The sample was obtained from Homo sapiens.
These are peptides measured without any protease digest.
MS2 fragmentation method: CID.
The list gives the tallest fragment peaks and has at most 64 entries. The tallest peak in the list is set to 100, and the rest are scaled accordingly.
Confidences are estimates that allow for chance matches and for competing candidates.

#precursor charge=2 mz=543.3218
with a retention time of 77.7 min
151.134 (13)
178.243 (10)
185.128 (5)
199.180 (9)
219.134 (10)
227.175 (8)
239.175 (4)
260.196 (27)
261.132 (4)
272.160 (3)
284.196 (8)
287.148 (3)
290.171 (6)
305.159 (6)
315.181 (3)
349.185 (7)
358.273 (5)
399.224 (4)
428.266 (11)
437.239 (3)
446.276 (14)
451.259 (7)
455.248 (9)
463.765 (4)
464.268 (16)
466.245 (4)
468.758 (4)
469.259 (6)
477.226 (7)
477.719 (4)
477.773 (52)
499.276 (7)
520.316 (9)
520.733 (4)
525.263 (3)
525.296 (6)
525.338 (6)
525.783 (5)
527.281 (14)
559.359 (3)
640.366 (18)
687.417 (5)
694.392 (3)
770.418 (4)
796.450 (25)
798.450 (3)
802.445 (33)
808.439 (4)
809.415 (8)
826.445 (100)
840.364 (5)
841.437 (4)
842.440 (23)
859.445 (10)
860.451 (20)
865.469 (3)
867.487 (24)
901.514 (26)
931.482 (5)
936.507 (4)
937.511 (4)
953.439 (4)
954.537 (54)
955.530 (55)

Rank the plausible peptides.
ALVDQLWKL (firm)

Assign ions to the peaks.
185.128 = b2+ | 260.196 = y2+ | 284.196 = b3+ | 315.181 = int WK | 399.224 = b4+ | 428.266 = y3-H2O+ | 446.276 = y3+ | 451.259 = y7++ | 469.259 = b8-NH3++ | 477.773 = b8++ | 527.281 = b5+ | 559.359 = y4+ | 640.366 = b6+ | 687.417 = y5+ | 798.450 = a7+ | 802.445 = y6+ | 808.439 = b7-H2O+ | 809.415 = b7-NH3+ | 826.445 = b7+ | 901.514 = y7+ | 937.511 = b8-NH3+ | 954.537 = b8+